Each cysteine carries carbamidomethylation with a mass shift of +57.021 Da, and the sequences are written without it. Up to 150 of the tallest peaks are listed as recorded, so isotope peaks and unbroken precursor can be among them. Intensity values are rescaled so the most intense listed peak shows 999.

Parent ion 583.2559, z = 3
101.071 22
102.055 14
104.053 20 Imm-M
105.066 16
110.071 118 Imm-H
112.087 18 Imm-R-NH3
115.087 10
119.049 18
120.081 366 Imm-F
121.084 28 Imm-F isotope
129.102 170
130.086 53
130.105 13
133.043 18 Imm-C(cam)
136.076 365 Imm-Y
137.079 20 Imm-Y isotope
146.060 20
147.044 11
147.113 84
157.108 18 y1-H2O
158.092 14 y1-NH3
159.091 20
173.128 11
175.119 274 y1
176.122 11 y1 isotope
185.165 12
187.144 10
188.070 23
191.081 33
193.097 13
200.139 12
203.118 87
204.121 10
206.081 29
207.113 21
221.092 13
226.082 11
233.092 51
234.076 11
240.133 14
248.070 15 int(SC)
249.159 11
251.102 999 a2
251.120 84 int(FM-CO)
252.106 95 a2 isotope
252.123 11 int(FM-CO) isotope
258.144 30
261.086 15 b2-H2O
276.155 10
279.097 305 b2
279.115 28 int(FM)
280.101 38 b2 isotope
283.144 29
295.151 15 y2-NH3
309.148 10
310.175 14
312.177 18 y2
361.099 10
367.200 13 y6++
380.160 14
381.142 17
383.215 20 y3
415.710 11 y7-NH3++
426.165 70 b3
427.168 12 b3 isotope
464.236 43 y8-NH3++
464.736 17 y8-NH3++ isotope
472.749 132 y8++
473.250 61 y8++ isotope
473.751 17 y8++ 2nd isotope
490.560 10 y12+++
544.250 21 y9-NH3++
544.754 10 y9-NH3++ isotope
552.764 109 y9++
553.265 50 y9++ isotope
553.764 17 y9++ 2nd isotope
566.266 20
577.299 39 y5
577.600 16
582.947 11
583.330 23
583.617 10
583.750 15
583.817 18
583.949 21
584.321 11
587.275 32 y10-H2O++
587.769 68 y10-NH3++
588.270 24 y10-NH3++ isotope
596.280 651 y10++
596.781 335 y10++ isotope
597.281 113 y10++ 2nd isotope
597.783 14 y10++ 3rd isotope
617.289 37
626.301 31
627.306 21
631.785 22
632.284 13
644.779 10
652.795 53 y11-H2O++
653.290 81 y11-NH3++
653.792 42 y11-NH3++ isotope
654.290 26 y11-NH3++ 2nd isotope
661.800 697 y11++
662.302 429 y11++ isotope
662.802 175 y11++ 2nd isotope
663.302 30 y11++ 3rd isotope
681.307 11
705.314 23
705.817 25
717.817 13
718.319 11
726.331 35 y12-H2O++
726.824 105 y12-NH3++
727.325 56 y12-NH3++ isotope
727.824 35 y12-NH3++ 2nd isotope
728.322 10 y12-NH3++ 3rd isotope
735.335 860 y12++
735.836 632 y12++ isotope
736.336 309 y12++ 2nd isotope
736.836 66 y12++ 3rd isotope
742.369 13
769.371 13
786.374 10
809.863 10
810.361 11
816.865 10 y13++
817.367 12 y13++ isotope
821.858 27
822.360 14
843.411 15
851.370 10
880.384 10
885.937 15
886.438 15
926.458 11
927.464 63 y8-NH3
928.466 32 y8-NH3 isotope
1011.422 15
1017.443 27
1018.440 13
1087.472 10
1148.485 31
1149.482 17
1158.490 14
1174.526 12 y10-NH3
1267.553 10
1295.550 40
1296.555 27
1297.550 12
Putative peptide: DYFMSCPNRGHAHR
How sure: 99%
Mods: only the fixed ones; Theoretical neutral mass: 1746.7467 Da; Precursor error: -0.5 ppm; Intensity explained: 83%; Bonds covered: 11 of 13; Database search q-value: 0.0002

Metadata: The sample was digested using trypsin. MS used: Q Exactive HF-X.